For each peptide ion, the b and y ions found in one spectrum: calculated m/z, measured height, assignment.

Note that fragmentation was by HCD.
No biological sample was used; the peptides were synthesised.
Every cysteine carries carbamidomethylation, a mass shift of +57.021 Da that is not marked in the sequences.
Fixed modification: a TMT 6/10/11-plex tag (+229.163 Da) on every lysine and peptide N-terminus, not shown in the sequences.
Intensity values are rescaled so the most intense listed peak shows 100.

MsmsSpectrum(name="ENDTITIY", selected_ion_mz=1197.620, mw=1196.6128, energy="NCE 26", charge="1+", mass=[359.213,473.256,588.283,689.330,802.414,903.462,1016.546], abundance=[7,5,49,37,82,79,100], ion=["b1","b2","b3","b4","b5","b6","b7"])

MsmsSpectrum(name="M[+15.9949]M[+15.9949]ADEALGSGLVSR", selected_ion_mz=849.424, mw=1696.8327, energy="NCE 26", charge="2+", mass=[175.119,377.206,675.378,710.305,859.500,988.542,1103.569,1174.606,1321.642], abundance=[50,33,33,33,50,100,17,33,17], ion=["y1","b1","y7","b4","y9","y10","y11","y12","y13"])

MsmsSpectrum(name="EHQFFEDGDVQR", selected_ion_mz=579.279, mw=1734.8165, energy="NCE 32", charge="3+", mass=[175.119,248.639,303.178,312.669,359.213,386.203,402.246,459.737,496.272,517.273,524.258,574.294,581.772,624.330,667.796,689.321,771.399,818.364,918.467,965.432,1112.501], abundance=[8,6,4,100,11,41,21,7,57,3,6,35,5,27,4,36,10,43,2,40,15], ion=["y1","b2++","y2","b3++","b1","b4++","y3","b5++","b2","y4","b6++","y5","b7++","b3","b9++","y6","b4","y7","b5","y8","y9"])

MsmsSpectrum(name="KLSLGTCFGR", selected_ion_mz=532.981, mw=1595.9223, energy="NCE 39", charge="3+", mass=[175.119,232.140,294.218,350.760,379.209,394.276,450.818,479.328,529.852,539.240,609.868,640.287,683.402,697.309,711.913,787.544,810.393,897.425,900.628,957.650,1010.509,1058.697], abundance=[77,12,70,42,15,100,36,51,74,14,68,10,16,52,27,4,21,30,2,2,21,2], ion=["y1","y2","b1++","b2++","y3","b3++","b4++","b5++","b6++","y4","b7++","y5","b8++","y6","b9++","b3","y7","y8","b4","b5","y9","b6"])

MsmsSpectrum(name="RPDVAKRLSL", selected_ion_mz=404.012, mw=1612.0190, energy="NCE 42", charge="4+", mass=[132.102,193.639,219.134,299.679,349.213,375.910,384.732,386.271,423.292,427.943,458.811,465.638,483.324,488.319,508.345,563.361,565.858,598.351,614.385,768.457], abundance=[11,15,8,100,9,14,5,5,2,3,11,1,3,2,14,4,6,5,6,2], ion=["y1","b1++","y2","b3++","b4++","b6+++","b5++","b1","y5++","b7+++","y6++","b8+++","b2","y4","y7++","b6++","y8++","b3","y9++","b5"])

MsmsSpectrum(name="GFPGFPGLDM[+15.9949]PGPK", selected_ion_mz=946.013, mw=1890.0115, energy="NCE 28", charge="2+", mass=[287.192,376.276,434.260,473.328,530.350,531.313,578.815,588.334,627.403,652.350,729.387,735.403,774.438,802.921,889.465,1002.549,1059.571,1117.588,1156.623,1264.623,1360.713,1418.698,1457.766], abundance=[14,6,100,28,8,3,15,11,61,3,29,72,48,6,7,5,1,41,23,8,1,2,8], ion=["b1","y1","b2","y2","y3","b3","y9++","b4","y4","y10++","y12++","b5","y5","y13++","y6","y7","y8","b9","y9","b10","y11","b12","y12"])

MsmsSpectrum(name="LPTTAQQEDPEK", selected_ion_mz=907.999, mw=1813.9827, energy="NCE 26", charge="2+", mass=[343.254,376.276,602.371,713.440,717.398,736.875,1098.599,1213.626,1472.743], abundance=[43,9,100,4,9,26,4,61,30], ion=["b1","y1","y3","b5","y4","y11++","b8","b9","y11"])